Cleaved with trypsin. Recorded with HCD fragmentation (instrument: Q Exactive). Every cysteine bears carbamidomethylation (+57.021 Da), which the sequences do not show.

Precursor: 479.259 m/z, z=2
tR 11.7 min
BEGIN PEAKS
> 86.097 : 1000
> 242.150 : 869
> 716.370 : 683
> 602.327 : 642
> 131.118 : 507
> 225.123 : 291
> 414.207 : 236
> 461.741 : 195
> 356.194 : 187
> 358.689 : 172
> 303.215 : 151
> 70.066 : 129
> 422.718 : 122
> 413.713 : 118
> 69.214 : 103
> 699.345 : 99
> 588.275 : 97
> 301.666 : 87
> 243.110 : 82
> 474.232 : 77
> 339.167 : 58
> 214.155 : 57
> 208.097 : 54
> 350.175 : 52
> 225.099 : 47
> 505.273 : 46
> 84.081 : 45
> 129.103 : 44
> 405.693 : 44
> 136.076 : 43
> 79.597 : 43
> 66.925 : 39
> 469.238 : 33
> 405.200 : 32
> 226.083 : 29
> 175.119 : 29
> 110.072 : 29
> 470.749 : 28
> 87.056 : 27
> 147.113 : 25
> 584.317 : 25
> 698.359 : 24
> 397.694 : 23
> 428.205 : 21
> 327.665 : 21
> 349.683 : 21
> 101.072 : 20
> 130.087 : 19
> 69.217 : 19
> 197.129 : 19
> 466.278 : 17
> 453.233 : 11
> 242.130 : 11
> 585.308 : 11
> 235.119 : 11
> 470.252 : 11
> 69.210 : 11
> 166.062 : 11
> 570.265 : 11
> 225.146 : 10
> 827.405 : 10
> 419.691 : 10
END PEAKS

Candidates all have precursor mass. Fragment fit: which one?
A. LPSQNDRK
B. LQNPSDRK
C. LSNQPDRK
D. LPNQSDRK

Choice B (LQNPSDRK). b and y ions matched to peaks: 3 for A, 10 for B, 3 for C and 4 for D.

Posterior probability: 99%
Fragment annotation: 70.066 Imm-P; 84.081 Imm-K-NH3; 86.097 Imm-L/I; 87.056 Imm-N; 101.072 Imm-Q; 129.103 y1-H2O; 130.087 y1-NH3; 147.113 y1; 214.155 a2; 225.123 b2-NH3; 242.150 b2; 243.110 QN internal; 301.666 y5++; 303.215 y2; 339.167 b3-NH3; 349.683 y6-H2O++; 350.175 y6-NH3++; 356.194 b3; 358.689 y6++; 397.694 b7-NH3++; 413.713 y7-H2O++; 414.207 y7-NH3++; 422.718 y7++; 470.252 precursor-H2O++; 470.749 precursor-NH3++; 505.273 y4; 584.317 y5-H2O; 602.327 y5; 698.359 y6-H2O; 699.345 y6-NH3; 716.370 y6; 827.405 y7-NH3